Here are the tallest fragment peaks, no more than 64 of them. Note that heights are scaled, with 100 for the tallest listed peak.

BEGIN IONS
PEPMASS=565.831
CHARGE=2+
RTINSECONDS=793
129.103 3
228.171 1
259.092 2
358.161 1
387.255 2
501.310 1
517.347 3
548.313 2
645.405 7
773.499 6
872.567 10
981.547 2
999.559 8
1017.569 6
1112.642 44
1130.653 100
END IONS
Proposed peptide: EEVKQTKRL (prob. 0.99)
Modifications: none
Monoisotopic mass: 1129.6455 Da
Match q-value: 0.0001
Protein match: ATP-binding cassette sub-family G member 1 (ABCG1, P45844)
Residues: 373-381
Taxon: Homo sapiens
Order not fixed by the main ion series: T6-R8
Ions assigned:
259.092 b(2)
358.161 b(3)
387.255 y(6)++
501.310 y(8)++
517.347 y(4)
645.405 y(5)
773.499 y(6)
872.567 y(7)
981.547 b(8)-H2O
999.559 b(8)
1130.653 precursor

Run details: In terms of species, the sample is from Homo sapiens. Sample conditions: material: primary tumor tissue (sigmoid colon); clinical group: colon adenocarcinoma; extract: HLA class I peptides (W6/32 immunoprecipitation). The peptides under study were measured in the absence of a protease digestion step. Spectra from Orbitrap Ascend.